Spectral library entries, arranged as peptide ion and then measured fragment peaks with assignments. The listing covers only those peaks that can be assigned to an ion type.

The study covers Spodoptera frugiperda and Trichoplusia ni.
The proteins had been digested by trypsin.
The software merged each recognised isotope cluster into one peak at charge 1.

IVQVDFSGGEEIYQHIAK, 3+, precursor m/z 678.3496
120.08: 38 "immonium F"
129.10: 6 "y1-H2O"
130.09: 7 "y1-NH3"
147.11: 16 "y1"
185.17: 100 "a2"
200.14: 30 "y2-H2O"
213.16: 31 "b2"
215.10: 6 "internal VD"
218.15: 22 "y2"
228.13: 32 "internal VQ"
235.11: 19 "internal FS"
251.15: 8 "internal HI"
263.10: 7 "internal DF"
341.22: 40 "b3"
343.16: 6 "internal QVD"
429.19: 6 "internal YQH"
468.29: 28 "y4"
596.35: 9 "y5"
666.34: 10 "y12^2"
739.88: 18 "y13^2"
759.42: 78 "y6"
846.91: 20 "y15^2"
847.42: 26 "y15^2 13C"
872.50: 25 "y7"
1001.54: 28 "y8"
1187.61: 17 "y10"
1244.63: 88 "y11"
1331.65: 41 "y12"
1332.66: 61 "y12 13C"
1478.72: 7 "y13"
1479.73: 8 "y13 13C"
1593.76: 36 "y14"
1802.86: 27 "y16-H2O"
Reliability: 0.99

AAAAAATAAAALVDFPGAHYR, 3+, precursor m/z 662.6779
120.08: 6 "immonium F"
143.08: 37 "b2"
173.09: 5 "internal AT"
175.12: 4 "y1"
214.12: 62 "b3"
226.12: 8 "internal PGA"
244.13: 9 "internal AAT"
256.17: 4 "internal AAL"
257.16: 12 "a4"
285.16: 41 "b4"
315.17: 14 "internal AAAT"
327.20: 4 "internal AAAL"
328.20: 8 "a5"
338.18: 4 "y2"
356.19: 26 "b5"
424.21: 5 "y7^2"
427.23: 5 "b6"
475.25: 5 "y3"
510.27: 14 "b7-H2O"
528.28: 12 "b7"
581.30: 8 "b8-H2O"
599.32: 7 "b8"
603.30: 10 "y5"
652.35: 3 "b9-H2O"
670.35: 8 "b9"
683.33: 3 "y6-NH3"
700.35: 90 "y6"
741.40: 3 "b10"
847.42: 75 "y7"
962.45: 100 "y8"
1061.52: 88 "y9"
1174.60: 60 "y10"
1245.64: 51 "y11"
1316.68: 40 "y12"
1387.71: 8 "y13"
1388.72: 9 "y13 13C"
1458.75: 7 "y14"
1630.84: 2 "y16"
Reliability: 0.99

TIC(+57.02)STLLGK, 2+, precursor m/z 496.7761
129.10: 4 "y1-H2O"
133.04: 3 "immonium C(cam)"
147.11: 5 "y1"
187.14: 57 "a2"
204.13: 4 "y2"
215.14: 10 "b2"
317.22: 5 "y3"
430.30: 3 "y4"
444.19: 2 "b4-H2O"
462.20: 3 "b4"
531.35: 3 "y5"
618.38: 10 "y6"
761.38: 2 "y7-NH3"
778.41: 100 "y7"
891.50: 2 "y8"
Reliability: 0.99

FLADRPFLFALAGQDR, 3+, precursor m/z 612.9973
120.08: 94 "immonium F"
175.12: 15 "y1"
233.16: 44 "a2"
300.16: 40 "internal LAD"
475.23: 65 "y4"
546.26: 80 "y5"
659.35: 43 "y6"
695.89: 15 "y12^2"
730.39: 38 "y7"
788.92: 100 "y14^2"
847.45: 15 "b7"
877.45: 13 "y8"
932.54: 13 "a8"
960.53: 70 "b8"
1107.61: 12 "b9"
1178.64: 57 "b10"
1689.91: 49 "y15"
Reliability: 0.99

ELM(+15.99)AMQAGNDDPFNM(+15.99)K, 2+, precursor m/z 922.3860
147.11: 3 "y1"
191.08: 7 "internal M(+15.99)A-CO"
215.14: 7 "a2"
219.08: 12 "internal M(+15.99)A"
243.14: 3 "b2"
261.13: 2 "internal LM(+15.99)"
294.15: 7 "y2"
344.19: 7 "y3-CH4SO"
350.12: 9 "internal M(+15.99)AM"
359.17: 6 "internal PFN"
360.16: 7 "internal DPF"
372.16: 100 "b3-H2O"
390.17: 33 "b3"
408.19: 15 "y3"
443.20: 53 "b4-H2O"
461.21: 22 "b4"
478.18: 2 "internal M(+15.99)AMQ"
506.21: 2 "internal PFNM(+15.99)"
528.25: 3 "b5-CH4SO"
574.24: 6 "b5-H2O"
588.32: 54 "y5-CH4SO"
635.29: 9 "y5-NH3"
652.31: 88 "y5"
703.34: 2 "y6-CH4SO"
767.33: 10 "y6"
773.34: 2 "b7-H2O"
848.38: 15 "b8"
882.36: 3 "y7"
989.44: 32 "y9-CH4SO"
1053.43: 25 "y9"
1124.46: 34 "y10"
1235.52: 19 "y11-NH3"
1252.53: 8 "y11"
1319.57: 8 "y12-CH4SO"
1383.55: 6 "y12"
1390.61: 4 "y13-CH4SO"
1454.61: 4 "y13"
Reliability: 0.99